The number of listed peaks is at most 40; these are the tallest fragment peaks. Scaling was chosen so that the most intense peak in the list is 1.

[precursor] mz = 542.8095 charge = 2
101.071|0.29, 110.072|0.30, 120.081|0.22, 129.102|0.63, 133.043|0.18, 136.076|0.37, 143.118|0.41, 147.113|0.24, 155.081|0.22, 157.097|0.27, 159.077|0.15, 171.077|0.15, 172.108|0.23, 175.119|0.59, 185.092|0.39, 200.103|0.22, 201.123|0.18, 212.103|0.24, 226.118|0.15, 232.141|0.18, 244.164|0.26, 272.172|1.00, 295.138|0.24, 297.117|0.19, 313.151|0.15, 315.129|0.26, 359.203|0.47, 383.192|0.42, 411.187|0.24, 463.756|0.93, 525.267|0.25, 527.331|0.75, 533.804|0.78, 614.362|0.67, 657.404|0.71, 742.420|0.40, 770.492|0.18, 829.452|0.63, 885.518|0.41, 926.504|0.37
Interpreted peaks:
175.119,y1
359.203,y3
657.404,y6
770.492,y7
885.518,y8
200.103,b2
315.129,b3
297.117,b3-H2O
411.187,b4-NH3
101.071,a1
172.108,a2
533.804,prec-H2O^2
Proposed peptide: QADIIGKPSR, probability 99%
Mass error: +0.7 ppm
Matched intensity: 31%
Protein match: Glycerol-3-phosphate phosphatase (PGP, A6NDG6)
Residues: 229-238
Protein's organism: Homo sapiens
Measured neutral mass: 1083.604 Da
Looks chimeric with: GTPSQSPVVGR (2+), giving b2 159.077, y2 232.141, y5 527.331, y6 614.362, y7 742.420, y8 829.452, y9 926.504

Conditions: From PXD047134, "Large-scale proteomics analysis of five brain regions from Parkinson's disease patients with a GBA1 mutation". The biological material was derived from Homo sapiens. Non-targeted proteomics of post-mortem brain tissue from Parkinson's disease patients with a GBA1 mutation, idiopathic Parkinson's disease patients and matched controls. The study asks how protein levels and pathways differ between these groups across five brain regions. The sample: material: brain tissue; clinical group: idiopathic Parkinson's disease. enzyme=trypsin. MS/MS on Q Exactive HF, fragmentation by HCD.